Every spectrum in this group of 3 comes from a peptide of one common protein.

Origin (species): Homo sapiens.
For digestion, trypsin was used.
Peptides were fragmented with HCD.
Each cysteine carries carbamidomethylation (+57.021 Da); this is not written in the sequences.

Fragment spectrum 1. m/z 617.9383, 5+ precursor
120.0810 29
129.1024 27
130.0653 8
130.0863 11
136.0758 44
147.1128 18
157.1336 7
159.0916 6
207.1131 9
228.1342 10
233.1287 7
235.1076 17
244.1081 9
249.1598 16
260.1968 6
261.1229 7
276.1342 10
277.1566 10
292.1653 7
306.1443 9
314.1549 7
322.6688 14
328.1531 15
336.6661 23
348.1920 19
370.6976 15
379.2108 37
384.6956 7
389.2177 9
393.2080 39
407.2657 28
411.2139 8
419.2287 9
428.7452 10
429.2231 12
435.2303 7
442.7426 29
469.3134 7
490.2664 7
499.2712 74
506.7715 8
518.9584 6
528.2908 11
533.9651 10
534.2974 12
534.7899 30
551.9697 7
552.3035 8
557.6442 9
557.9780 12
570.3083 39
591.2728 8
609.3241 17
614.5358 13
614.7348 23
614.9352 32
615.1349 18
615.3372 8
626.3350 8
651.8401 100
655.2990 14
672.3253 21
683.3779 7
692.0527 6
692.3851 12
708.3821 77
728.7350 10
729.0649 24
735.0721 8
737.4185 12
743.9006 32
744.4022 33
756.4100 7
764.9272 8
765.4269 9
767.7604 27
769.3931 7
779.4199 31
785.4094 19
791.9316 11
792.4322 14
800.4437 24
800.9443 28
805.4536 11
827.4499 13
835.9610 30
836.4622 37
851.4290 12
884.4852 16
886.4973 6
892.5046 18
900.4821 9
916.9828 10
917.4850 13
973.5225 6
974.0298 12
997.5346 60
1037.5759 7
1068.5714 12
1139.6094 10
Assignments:
ion	m/z
y1+ +K	147.1128
y2+ +L	260.1968
y3+ +F	407.2657
y5+ +SD	609.3241
y6+ +K	737.4185
y7+ +Y	900.4821
y8+ +P	997.5346
y8++	499.2712
y9+ +A	1068.5714
y9++	534.7899
y10+ +A	1139.6094
y10++	570.3083
y11++ +Y	651.8401
y12++ +L	708.3821
y13++ +A	743.9006
y14++ +A	779.4199
y16++ +FQ	916.9828
y17++ +I	973.5225
y18++ +K	1037.5759
y18+++	692.0527
y20+++ +VQ	767.7604
y21+++ +I	805.4536
b2+ +KY	292.1653
b3+ +H	429.2231
b5+ +GW	672.3253
b5++	336.6661
b6+ +I	785.4094
b6++	393.2080
b7+ +V	884.4852
b7++	442.7426
b8++ +Q	506.7715
b12++	764.9272
b13++ +A	800.4437
b13+++	533.9651
b14++ +A	835.9610
b14+++	557.6442
b15++ +L	892.5046
b16++ +Y	974.0298
y1-H2O+	129.1024
y1-NH3+	130.0863
y8-H2O++	490.2664
b3-H2O+	411.2139
b5-NH3+	655.2990
b5-NH3++	328.1531
b6-NH3++	384.6956
b11-NH3++	692.3851
b12-NH3++	756.4100
b13-NH3++	791.9316
b14-NH3++	827.4499
precursor-NH3^5	614.5358
internal YA-CO	207.1131
internal VQ	228.1342
internal PY-CO	233.1287
internal YA	235.1076
internal GW	244.1081
internal LY-CO	249.1598
internal PY	261.1229
internal FQ	276.1342
internal LY	277.1566
internal YAA	306.1443
internal ALY	348.1920
internal IFQ	389.2177
internal AALY	419.2287
internal IVQK	469.3134
internal PYKSD	591.2728
imm F	120.0810
imm Y	136.0758
imm W	159.0916
b13+++ isotope	534.2974
b14+++ isotope	557.9780
precursor-NH3^5 isotope	614.7348
precursor-NH3^5 2nd isotope	614.9352
precursor-NH3^5 3rd isotope	615.1349
y13++ isotope	744.4022
b12++ isotope	765.4269
b13-NH3++ isotope	792.4322
b13++ isotope	800.9443
b14++ isotope	836.4622
y16++ isotope	917.4850
Interpretation: KYHGWIVQKIFQAALYAAPYKSDFLK - confident, 99%

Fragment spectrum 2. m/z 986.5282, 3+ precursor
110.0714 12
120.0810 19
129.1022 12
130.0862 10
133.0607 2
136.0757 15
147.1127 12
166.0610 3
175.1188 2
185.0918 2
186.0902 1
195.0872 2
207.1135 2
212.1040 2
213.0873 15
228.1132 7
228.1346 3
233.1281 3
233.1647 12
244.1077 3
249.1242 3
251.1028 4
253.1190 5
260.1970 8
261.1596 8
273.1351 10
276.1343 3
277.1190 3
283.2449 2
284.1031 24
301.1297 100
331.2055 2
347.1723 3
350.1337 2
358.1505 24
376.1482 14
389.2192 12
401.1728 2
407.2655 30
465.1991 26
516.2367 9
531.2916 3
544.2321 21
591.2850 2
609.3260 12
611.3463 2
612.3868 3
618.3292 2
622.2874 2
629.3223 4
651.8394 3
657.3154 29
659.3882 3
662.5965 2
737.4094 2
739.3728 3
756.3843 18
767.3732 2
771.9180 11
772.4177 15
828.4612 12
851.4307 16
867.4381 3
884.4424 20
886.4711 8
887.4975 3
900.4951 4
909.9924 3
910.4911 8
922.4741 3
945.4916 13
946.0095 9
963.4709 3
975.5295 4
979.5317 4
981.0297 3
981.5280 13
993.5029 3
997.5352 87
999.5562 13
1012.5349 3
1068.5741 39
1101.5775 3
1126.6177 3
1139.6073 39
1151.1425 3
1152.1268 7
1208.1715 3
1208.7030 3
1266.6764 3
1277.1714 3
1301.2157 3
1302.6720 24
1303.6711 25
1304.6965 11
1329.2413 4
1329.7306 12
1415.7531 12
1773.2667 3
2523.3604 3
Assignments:
ion	m/z
y1+ +K	147.1127
y2+ +L	260.1970
y3+ +F	407.2655
y5+ +SD	609.3260
y6+ +K	737.4094
y7+ +Y	900.4951
y8+ +P	997.5352
y9+ +A	1068.5741
y10+ +A	1139.6073
y11+ +Y	1302.6720
y11++	651.8394
y12+ +L	1415.7531
y20++	1151.1425
y23++ +GWI	1329.2413
b2+ +YH	301.1297
b3+ +G	358.1505
b4+ +W	544.2321
b5+ +I	657.3154
b6+ +V	756.3843
b7+ +Q	884.4424
b8+ +K	1012.5349
b13++	771.9180
b14++ +L	828.4612
b15++ +Y	909.9924
b17++ +AA	981.0297
y1-H2O+	129.1022
y1-NH3+	130.0862
y8-H2O+	979.5317
a2+	273.1351
a4+	516.2367
a5+	629.3223
internal HG	195.0872
internal VQ	228.1346
internal IF-CO	233.1647
internal GW	244.1077
internal IF	261.1596
internal FQ	276.1343
internal FQA	347.1723
internal SDF	350.1337
internal IFQ	389.2192
imm H	110.0714
imm F	120.0810
imm Y	136.0757
b13++ isotope	772.4177
y11+ isotope	1303.6711
Interpretation: YHGWIVQKIFQAALYAAPYKSDFLK - confident, 99%

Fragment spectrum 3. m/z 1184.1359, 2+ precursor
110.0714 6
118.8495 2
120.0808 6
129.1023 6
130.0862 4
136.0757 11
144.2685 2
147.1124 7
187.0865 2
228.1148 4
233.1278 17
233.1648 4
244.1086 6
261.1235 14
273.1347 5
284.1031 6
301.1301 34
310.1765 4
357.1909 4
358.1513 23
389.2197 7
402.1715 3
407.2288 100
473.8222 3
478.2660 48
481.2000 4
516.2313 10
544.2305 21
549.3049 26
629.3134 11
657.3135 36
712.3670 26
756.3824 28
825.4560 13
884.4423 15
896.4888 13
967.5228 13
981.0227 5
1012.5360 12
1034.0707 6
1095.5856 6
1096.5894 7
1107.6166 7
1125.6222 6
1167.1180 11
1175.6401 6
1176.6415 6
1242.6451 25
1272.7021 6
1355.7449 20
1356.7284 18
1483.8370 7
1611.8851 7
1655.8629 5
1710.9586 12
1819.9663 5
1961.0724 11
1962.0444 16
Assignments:
ion	m/z
y1+ +K	147.1124
y2+ +Y	310.1765
y3+ +P	407.2288
y4+ +A	478.2660
y5+ +A	549.3049
y6+ +Y	712.3670
y7+ +L	825.4560
y8+ +A	896.4888
y9+ +A	967.5228
y10+ +Q	1095.5856
y11+ +F	1242.6451
y12+ +I	1355.7449
y13+ +K	1483.8370
y14+ +Q	1611.8851
y15+ +V	1710.9586
y18++ +GWI	1034.0707
b2+ +YH	301.1301
b3+ +G	358.1513
b4+ +W	544.2305
b5+ +I	657.3135
b6+ +V	756.3824
b7+ +Q	884.4423
b8+ +K	1012.5360
b9+ +I	1125.6222
b17++	981.0227
y1-H2O+	129.1023
y1-NH3+	130.0862
y3-H2O+	389.2197
b9-H2O+	1107.6166
a2+	273.1347
internal PY-CO	233.1278
internal GW	244.1086
internal PY	261.1235
internal GWI	357.1909
imm H	110.0714
imm F	120.0808
imm Y	136.0757
y10+ isotope	1096.5894
Interpretation: YHGWIVQKIFQAALYAAPYK - confident, 99%

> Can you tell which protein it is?
Glycolipid transfer protein (GLTP, Q9NZD2).

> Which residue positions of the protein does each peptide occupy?
KYHGWIVQKIFQAALYAAPYKSDFLK (138-163), YHGWIVQKIFQAALYAAPYK (139-158), YHGWIVQKIFQAALYAAPYKSDFLK (139-163).

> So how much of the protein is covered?
12% of the protein: 26 of 209 residues.